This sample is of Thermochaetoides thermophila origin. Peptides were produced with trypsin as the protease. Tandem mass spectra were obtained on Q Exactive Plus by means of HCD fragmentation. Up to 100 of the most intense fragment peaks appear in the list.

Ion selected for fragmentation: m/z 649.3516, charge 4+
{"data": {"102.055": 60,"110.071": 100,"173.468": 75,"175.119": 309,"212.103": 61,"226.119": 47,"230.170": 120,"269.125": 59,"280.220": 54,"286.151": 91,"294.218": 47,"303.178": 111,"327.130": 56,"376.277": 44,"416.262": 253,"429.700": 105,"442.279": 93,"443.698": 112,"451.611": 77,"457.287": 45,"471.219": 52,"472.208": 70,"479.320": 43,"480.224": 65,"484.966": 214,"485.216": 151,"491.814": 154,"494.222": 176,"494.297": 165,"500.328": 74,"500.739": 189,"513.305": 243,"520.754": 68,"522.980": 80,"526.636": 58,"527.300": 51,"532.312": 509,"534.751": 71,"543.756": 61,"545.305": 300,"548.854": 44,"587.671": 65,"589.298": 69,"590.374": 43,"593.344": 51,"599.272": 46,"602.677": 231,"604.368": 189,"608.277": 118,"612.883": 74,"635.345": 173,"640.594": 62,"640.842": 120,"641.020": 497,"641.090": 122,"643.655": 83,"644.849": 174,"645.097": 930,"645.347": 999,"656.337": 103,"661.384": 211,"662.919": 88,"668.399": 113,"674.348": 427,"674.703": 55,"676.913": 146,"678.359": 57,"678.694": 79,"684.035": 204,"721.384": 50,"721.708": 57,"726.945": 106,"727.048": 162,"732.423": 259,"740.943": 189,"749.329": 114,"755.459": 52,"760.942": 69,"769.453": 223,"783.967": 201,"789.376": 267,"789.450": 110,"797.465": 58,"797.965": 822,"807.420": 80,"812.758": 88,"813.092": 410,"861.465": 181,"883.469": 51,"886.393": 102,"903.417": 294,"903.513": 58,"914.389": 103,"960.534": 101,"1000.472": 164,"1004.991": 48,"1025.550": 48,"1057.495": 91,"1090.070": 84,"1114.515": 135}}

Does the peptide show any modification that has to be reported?
Reportable modification: yes; a TMT 6/10/11-plex tag on the N-terminus and a TMT 6/10/11-plex tag on K1.

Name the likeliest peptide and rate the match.
[+229.1629]-K[+229.1629]QQRPQQQGGPNDEELQR
How sure: confident, 99%

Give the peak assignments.
102.055 immonium E; 175.119 y1+; 212.103 int(PN); 226.119 int(PQ); 230.170 tag ion; 269.125 int(GPN); 286.151 y2-NH3+; 294.218 b1++; 303.178 y2+; 327.130 int(PND); 416.262 y3+; 443.698 y7-NH3++; 451.611 b7+++; 491.814 b4-NH3++; 494.297 b8+++; 500.328 b4++; 500.739 y8++; 513.305 b9+++; 527.300 y4-H2O+; 532.312 b10+++; 545.305 y4+; 548.854 b5++; 602.677 b12+++; 604.368 b6-NH3++; 612.883 b6++; 641.020 b13+++; 644.849 prec-H2O++++; 645.097 prec-NH3++++; 645.347 prec-NH3++++ isotope; 656.337 y5-H2O+; 668.399 b7-NH3++; 674.348 y5+; 676.913 b7++; 684.035 b14+++; 727.048 b15+++; 732.423 b8-NH3++; 740.943 b8++; 760.942 b9-NH3++; 769.453 b9++; 789.376 y6+; 789.450 b10-NH3++; 797.965 b10++; 886.393 y7-NH3+; 903.417 y7+; 903.513 b12++; 1000.472 y8+; 1025.550 b14++; 1057.495 y9+; 1090.070 b15++; 1114.515 y10+